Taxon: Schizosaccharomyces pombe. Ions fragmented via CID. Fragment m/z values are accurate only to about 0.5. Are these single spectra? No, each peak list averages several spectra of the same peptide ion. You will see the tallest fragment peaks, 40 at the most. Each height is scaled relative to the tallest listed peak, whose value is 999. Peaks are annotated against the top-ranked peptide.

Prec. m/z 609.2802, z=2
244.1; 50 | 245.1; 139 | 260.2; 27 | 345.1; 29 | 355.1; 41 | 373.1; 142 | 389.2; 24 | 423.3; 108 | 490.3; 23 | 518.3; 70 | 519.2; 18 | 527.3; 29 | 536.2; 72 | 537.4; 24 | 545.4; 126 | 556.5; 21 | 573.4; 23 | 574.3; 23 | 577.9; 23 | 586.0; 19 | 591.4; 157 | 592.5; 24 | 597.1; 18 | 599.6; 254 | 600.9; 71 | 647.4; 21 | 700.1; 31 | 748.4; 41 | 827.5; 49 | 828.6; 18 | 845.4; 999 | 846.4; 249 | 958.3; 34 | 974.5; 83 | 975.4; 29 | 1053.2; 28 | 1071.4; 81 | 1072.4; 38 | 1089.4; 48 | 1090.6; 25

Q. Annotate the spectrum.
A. 260.2: y2 +IK | 389.2: y3 +E | 518.3: y4 +E | 647.4: y5 +E | 748.4: y6 +T | 845.4: y7 +P | 423.3: y7 2+ | 974.5: y8 +E | 1089.4: y9 +D | 545.4: y9 2+ | 244.1: b3 +GAD | 373.1: b4 +E | 958.3: b9 | 1071.4: b10 +I | 827.5: y7-H2O | 355.1: b4-H2O | 345.1: a4 | 519.2: y4 isotope | 828.6: y7-H2O isotope | 846.4: y7 isotope | 975.4: y8 isotope | 1090.6: y9 isotope

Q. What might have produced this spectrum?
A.
- GADEPTEEEIK 0.99

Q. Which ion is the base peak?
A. m/z 845.4 is y7: the last 7 residues (PTEEEIK), charge 1+.

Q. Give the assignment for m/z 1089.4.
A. Peak at m/z 1089.4, assigned y9: the last 9 residues (DEPTEEEIK), charge 1+.

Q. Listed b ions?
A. b3, b4, b9 and b10.